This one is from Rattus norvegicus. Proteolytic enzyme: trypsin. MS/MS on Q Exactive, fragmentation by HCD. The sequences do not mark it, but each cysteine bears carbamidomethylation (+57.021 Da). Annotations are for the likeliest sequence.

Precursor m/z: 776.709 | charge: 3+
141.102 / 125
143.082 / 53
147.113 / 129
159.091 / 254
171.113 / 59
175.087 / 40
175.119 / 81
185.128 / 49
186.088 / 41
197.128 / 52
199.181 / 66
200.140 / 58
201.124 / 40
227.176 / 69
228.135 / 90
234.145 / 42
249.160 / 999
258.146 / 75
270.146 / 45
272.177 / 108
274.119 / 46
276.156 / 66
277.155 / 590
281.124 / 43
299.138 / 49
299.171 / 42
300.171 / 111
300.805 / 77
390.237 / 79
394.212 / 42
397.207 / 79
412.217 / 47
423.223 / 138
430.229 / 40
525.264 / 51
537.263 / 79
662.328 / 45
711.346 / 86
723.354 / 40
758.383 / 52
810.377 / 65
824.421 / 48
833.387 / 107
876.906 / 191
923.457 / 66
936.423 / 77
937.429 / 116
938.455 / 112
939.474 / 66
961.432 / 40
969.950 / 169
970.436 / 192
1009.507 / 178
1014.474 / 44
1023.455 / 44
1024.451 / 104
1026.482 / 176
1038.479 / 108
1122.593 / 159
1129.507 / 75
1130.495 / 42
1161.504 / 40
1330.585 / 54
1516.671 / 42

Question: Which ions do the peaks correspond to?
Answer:
m/z 147.113: y1 +K
m/z 276.156: y2 +E
m/z 423.223: y3 +F
m/z 537.263: y4 +N
m/z 723.354: y5 +W
m/z 810.377: y6 +S
m/z 923.457: y7 +I
m/z 1038.479: y8 +D
m/z 833.387: y13^2
m/z 876.906: y14^2 +S
m/z 969.950: y15^2 +W
m/z 1026.482: y16^2 +I
m/z 277.155: b2 +YI
m/z 390.237: b3 +I
m/z 258.146: y2-18
m/z 961.432: y15-17^2
m/z 249.160: a2
m/z 197.128: int. PV
m/z 199.181: int. II-28
m/z 201.124: int. IS
m/z 227.176: int. II
m/z 272.177: int. IW-28
m/z 274.119: int. WS
m/z 300.171: int. IW
m/z 159.091: immonium W

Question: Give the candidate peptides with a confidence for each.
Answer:
1. YIIWSPVCRN(deam)DISWNFEK (confidence 95%)

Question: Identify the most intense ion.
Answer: It is a2 at m/z 249.160: the first 2 residues (YI), charge 1+, minus CO.